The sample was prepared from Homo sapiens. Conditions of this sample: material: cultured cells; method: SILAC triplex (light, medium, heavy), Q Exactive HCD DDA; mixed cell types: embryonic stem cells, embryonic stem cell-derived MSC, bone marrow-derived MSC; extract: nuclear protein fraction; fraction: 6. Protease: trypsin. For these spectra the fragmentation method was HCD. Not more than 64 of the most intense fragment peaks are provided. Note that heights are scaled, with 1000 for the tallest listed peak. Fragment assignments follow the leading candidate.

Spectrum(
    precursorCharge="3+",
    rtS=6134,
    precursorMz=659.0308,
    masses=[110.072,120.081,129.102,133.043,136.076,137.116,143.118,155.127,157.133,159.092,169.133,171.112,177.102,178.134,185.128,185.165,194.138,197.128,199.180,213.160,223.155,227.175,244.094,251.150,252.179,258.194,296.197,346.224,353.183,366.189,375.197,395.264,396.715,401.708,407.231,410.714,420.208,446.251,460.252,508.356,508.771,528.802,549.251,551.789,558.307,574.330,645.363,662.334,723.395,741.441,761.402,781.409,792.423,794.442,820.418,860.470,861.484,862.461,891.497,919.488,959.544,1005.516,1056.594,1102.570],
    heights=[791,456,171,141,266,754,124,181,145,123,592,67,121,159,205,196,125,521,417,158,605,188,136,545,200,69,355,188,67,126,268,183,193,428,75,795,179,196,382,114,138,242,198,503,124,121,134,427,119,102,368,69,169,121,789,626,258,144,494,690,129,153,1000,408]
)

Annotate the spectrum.
420.208 [y_4]; 549.251 [y_5]; 662.334 [y_6]; 761.402 [y_7]; 860.470 [y_8]; 959.544 [y_9]; 1056.594 [y_10]; 528.802 [y_10++]; 375.197 [b_6++]; 820.418 [b_7]; 410.714 [b_7++]; 919.488 [b_8]; 460.252 [b_8++]; 508.771 [b_9++]; 558.307 [b_10++]; 129.102 [y_1-H2O]; 366.189 [b_6-H2O++]; 401.708 [b_7-H2O++]; 862.461 [b_16-H2O++]; 792.423 [a_7]; 891.497 [a_8]; 143.118 [AV-CO internal]; 169.133 [VP-CO internal]; 171.112 [AV internal]; 185.165 [VI-CO internal]; 197.128 [VP internal]; 213.160 [VI internal]; 296.197 [VPV internal]; 395.264 [VPVV internal]; 110.072 [imm(H)]; 159.092 [imm(W)]

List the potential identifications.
{"HRWPATAVPVVVIEGESK": "very high"}

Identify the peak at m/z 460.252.
What appears at m/z 460.252 is b_8++, namely the first 8 residues (HRWPATAV), charge 2+.